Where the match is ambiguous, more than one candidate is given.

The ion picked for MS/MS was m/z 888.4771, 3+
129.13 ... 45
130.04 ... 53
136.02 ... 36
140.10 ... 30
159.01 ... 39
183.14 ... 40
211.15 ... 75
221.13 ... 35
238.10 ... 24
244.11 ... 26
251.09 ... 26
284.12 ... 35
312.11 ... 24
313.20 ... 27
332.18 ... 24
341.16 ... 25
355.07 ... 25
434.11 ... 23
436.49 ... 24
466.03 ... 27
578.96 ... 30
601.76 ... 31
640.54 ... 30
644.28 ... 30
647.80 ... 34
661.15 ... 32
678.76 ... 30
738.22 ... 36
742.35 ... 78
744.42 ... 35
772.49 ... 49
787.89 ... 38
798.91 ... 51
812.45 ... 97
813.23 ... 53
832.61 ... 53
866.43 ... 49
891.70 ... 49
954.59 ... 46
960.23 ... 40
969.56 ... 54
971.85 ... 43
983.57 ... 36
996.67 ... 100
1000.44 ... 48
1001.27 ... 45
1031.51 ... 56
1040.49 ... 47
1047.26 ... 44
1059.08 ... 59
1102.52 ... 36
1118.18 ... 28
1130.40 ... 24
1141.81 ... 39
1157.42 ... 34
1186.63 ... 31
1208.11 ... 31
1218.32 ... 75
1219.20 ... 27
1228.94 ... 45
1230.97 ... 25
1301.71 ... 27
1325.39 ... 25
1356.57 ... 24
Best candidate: (+42.01)-SVPSALM(+15.99)KQPPIQSTAGAVPVRNEK
Match confidence: 99%
PTMs: acetylation on the N-terminus and oxidation on M7
Backbone bonds with an ion: 8 of 24
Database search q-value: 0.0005
Protein match: Microfibrillar-associated protein 1A (Mfap1a, C0HKD8)
Protein positions: 2-26
Organism: Mus musculus
Precursor neutral mass: 2662.409 Da
Order not shown by the fragments: P3-M7, K8-Q9, P10-I12, Q13-T15, G17-V19, P20-K25
What each peak is: 742.35 = y6 | 969.56 = y9 +GAV | 1040.49 = y10 +A | 1356.57 = y13 +QST | 678.76 = y13^2 | 832.61 = y16^2 +PPI | 1218.32 = y23^2 | 130.04 = b1 +(+42.01)-S | 744.42 = b7 | 1000.44 = b9 +KQ | 812.45 = b15^2 or y23^3

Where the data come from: Sample from Mus musculus. Recorded for this sample: strain: Swiss; material: brain synaptic membrane fraction; time: postnatal day 15; extract: co-immunoprecipitation, on-bead tryptic digest. The proteins underwent trypsin digestion. Precursors were fragmented using HCD; instrument: Orbitrap Fusion. Expect fragment mass errors of up to 0.5 m/z.